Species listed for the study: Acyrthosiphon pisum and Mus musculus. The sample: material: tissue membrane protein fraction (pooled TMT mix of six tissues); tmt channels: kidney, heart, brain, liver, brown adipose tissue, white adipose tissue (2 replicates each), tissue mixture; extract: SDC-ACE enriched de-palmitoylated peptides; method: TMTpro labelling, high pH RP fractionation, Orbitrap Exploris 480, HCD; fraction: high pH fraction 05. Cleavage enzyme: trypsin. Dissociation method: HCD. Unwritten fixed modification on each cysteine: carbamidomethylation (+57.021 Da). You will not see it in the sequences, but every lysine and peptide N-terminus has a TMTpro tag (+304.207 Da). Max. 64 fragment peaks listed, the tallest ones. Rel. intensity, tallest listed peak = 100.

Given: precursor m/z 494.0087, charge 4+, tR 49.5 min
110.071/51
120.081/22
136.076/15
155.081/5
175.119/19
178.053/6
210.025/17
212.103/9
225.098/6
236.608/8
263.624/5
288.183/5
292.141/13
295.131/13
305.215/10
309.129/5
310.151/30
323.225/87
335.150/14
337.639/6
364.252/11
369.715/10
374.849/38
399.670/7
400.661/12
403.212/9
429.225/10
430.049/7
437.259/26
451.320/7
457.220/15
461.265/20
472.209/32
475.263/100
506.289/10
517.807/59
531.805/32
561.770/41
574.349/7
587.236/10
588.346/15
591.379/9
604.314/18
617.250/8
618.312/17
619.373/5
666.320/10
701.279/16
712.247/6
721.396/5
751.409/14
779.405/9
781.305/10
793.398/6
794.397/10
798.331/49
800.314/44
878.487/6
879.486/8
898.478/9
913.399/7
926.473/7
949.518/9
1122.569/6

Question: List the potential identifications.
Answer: NRYPNILPNDHCR (99%)

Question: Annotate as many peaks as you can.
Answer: 175.119: y1, 335.150: y2, 472.209: y3, 236.608: y3^2, 587.236: y4, 701.279: y5, 798.331: y6, 399.670: y6^2, 288.183: b2^2, 369.715: b3^2, 949.518: b5, 475.263: b5^2, 531.805: b6^2, 588.346: b7^2, 751.409: b10^2, 781.305: y6-17, 721.396: b3-17, 110.071: Imm-H, 136.076: Imm-Y, 305.215: tag ion

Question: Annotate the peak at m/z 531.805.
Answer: m/z 531.805, ion b6^2, the first 6 residues (NRYPNI), charge 2+.

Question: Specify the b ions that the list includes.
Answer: b2, b3, b5, b6, b7 and b10.